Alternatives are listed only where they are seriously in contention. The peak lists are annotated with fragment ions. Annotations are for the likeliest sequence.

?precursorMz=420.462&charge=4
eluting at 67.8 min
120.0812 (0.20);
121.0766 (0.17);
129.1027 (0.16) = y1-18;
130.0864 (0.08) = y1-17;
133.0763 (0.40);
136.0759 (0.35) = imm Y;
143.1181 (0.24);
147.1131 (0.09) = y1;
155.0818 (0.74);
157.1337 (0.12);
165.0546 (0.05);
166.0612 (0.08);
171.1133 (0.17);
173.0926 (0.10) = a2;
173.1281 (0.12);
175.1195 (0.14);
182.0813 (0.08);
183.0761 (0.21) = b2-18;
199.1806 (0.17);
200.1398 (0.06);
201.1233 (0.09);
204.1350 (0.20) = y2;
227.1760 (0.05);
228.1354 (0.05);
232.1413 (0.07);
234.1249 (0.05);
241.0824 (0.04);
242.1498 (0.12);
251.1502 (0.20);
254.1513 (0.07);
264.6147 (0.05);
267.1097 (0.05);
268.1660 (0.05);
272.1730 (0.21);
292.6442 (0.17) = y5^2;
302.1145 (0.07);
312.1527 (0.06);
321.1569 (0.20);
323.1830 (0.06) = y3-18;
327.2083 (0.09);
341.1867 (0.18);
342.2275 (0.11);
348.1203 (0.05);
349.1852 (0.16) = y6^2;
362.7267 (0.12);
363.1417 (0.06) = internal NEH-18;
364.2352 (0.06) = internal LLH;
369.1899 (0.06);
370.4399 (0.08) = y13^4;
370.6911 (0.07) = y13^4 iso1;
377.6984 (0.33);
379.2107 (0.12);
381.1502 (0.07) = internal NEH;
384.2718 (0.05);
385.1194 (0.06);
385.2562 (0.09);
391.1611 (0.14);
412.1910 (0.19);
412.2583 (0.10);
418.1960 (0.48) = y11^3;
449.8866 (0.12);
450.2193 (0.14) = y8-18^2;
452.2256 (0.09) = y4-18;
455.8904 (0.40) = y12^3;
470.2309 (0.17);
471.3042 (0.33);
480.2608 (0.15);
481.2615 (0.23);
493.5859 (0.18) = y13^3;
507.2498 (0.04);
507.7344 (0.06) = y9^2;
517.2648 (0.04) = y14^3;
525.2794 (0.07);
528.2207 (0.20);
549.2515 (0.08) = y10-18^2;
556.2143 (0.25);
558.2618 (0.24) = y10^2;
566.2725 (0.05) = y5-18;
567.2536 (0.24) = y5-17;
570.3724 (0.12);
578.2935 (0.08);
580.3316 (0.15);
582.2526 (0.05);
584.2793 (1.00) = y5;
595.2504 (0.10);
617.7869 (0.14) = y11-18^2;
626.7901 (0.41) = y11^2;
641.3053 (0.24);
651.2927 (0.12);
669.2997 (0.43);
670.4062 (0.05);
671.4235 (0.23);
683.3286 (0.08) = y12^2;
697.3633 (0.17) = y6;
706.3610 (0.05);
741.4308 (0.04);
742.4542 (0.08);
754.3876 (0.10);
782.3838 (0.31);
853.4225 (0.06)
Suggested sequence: EALLHTD(-h2o)GYINEHGK [65%]
Observed mass: 1677.819 Da

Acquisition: The biological source of the sample is Saccharomyces cerevisiae. The study asks how nucleocytoplasmic shuttling of the yeast mRNA decay factor Xrn1, imported by the karyopherin Kap120 through two nuclear localization sequences, controls mRNA synthesis and decay. Proteomics runs profile the interactome of FLAG-tagged Xrn1 purified from yeast. FLAG-tagged Xrn1 interactome affinity purified from yeast, separated by SDS-PAGE, in-gel trypsin digestion, LC-MS/MS on Q Exactive. Experimental condition: treatment: anti-FLAG pull-down (bait Xrn1-FLAG); extract: SDS-PAGE in-gel tryptic digest. Peptides were generated by digestion with trypsin. Recorded with HCD fragmentation (instrument: Q Exactive).